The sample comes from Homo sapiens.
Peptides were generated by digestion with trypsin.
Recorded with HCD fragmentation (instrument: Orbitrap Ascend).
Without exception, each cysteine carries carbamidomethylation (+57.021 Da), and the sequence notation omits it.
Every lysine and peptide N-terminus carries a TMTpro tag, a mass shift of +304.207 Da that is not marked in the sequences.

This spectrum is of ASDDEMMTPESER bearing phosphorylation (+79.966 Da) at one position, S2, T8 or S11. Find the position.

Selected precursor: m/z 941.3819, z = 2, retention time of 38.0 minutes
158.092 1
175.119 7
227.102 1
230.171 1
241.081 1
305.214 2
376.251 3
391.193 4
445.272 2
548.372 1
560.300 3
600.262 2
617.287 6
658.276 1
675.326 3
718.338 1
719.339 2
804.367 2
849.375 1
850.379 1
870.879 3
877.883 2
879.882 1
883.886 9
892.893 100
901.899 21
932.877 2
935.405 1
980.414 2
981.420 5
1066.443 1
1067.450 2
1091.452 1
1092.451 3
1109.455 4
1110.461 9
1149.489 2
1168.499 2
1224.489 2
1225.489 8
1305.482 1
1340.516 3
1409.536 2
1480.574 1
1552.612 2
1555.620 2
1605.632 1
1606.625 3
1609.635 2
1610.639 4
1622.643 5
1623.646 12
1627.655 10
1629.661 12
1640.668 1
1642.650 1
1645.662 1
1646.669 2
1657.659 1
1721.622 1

Fits S2, not T8: y8+ at 980.414, y9+ at 1109.455 and y10+ at 1224.489. Agreement with y3+ at 391.193, y5+ at 617.287 and y9+ at 1109.455 is found for S2 but not for S11. Site assignment: S2 (AS(ph)DDEMMTPESER).

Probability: 99%
Fragment annotation: 175.119: y1+ +R; 391.193: y3+ +SE; 617.287: y5+ +PE; 718.338: y6+ +T; 849.375: y7+ +M; 980.414: y8+ +M; 1109.455: y9+ +E; 1224.489: y10+ +D; 376.251: b1+ +A; 658.276: b3+ +S(ph)D; 158.092: y1-NH3+; 600.262: y5-NH3+; 1091.452: y9-H2O+; 445.272: b2-H3PO4+; 560.300: b3-H3PO4+; 675.326: b4-H3PO4+; 804.367: b5-H3PO4+; 935.405: b6-H3PO4+; 1066.443: b7-H3PO4+; 932.877: precursor-NH3++; 305.214: cleaved tag